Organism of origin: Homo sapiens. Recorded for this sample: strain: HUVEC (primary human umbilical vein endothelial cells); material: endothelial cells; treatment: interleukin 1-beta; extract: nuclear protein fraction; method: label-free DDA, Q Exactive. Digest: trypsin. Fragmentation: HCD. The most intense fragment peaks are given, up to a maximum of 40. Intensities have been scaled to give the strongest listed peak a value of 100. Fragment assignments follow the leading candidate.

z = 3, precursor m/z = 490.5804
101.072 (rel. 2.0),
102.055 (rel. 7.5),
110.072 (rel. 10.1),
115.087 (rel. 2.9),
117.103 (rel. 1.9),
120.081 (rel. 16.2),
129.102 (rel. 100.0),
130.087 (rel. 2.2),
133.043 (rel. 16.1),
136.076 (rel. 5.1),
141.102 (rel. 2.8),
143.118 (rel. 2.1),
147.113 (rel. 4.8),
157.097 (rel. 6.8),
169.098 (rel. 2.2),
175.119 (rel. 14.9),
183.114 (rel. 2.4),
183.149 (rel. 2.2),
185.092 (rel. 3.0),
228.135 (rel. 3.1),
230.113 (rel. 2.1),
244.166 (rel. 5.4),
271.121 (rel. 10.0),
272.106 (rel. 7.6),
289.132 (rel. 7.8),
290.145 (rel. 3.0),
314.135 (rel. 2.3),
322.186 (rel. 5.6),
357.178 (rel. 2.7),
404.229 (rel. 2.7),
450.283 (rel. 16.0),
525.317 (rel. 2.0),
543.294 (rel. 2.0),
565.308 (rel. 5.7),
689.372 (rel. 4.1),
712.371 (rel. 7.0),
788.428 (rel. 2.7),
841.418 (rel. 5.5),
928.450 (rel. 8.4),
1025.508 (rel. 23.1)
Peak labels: 175.119 y1 +R; 322.186 y2 +F; 450.283 y3 +K; 565.308 y4 +D; 712.371 y5 +F; 841.418 y6 +E; 928.450 y7 +S; 1025.508 y8 +P; 157.097 b2 +GV; 129.102 a2; 289.132 a3; 185.092 int PS; 314.135 int PSE; 102.055 imm E; 120.081 imm F; 133.043 imm C(cam)
Best match: GVC[Carbamidomethyl]KPSEFDKFR, near certain, 99%
Modifications: carbamidomethylation on C3; Theoretical neutral mass: 1468.7133 Da; Backbone bonds with an ion: 9 of 11; Organism: Homo sapiens; Measured neutral mass: 1468.719 Da